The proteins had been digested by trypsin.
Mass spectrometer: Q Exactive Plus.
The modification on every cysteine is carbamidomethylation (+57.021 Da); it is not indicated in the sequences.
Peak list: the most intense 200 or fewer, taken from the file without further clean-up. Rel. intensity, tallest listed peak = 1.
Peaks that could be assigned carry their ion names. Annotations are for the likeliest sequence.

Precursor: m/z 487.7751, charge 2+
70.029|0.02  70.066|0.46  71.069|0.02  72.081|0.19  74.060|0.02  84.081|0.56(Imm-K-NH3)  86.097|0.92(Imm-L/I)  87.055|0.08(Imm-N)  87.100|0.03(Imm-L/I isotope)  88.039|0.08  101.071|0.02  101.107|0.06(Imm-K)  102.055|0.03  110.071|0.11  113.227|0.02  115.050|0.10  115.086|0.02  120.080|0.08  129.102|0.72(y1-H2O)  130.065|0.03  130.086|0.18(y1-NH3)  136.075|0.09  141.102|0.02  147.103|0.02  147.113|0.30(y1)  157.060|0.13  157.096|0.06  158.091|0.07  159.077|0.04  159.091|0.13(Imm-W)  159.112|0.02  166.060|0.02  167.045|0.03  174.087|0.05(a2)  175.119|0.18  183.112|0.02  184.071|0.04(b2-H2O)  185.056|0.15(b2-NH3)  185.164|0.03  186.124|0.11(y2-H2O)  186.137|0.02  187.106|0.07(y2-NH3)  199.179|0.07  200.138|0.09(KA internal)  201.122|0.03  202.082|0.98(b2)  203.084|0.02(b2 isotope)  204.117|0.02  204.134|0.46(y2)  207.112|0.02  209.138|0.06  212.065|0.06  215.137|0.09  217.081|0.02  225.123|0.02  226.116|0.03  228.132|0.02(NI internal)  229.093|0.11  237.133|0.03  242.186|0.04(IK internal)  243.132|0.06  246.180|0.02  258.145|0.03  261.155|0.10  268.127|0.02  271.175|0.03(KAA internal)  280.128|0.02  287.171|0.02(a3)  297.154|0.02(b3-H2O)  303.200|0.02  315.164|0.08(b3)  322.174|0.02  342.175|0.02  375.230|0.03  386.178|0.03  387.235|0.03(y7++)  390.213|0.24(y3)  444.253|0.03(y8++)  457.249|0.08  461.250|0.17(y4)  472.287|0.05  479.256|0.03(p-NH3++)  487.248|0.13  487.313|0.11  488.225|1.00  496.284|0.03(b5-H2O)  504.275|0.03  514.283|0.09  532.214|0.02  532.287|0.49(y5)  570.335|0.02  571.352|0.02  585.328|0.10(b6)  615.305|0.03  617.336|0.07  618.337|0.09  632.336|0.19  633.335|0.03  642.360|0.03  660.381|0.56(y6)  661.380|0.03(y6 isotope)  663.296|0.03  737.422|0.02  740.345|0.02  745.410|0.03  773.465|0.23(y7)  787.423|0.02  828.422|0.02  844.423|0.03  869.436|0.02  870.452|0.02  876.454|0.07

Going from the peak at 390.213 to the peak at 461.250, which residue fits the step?
They sit 71.037 apart, and that matches alanine (A) (residue mass 71.037).

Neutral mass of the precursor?
Computed: 973.536 Da. Method: (m/z − 1.00728) × 2.

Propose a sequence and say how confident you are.
1. SNIKAAWGK - 0.99

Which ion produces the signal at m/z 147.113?
m/z 147.113, ion y1, the last residue (K), charge 1+.

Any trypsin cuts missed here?
The sequence shows 1: after K4.

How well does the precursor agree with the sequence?
Referenced to the computed m/z of 487.7745, the error is +1.2 ppm.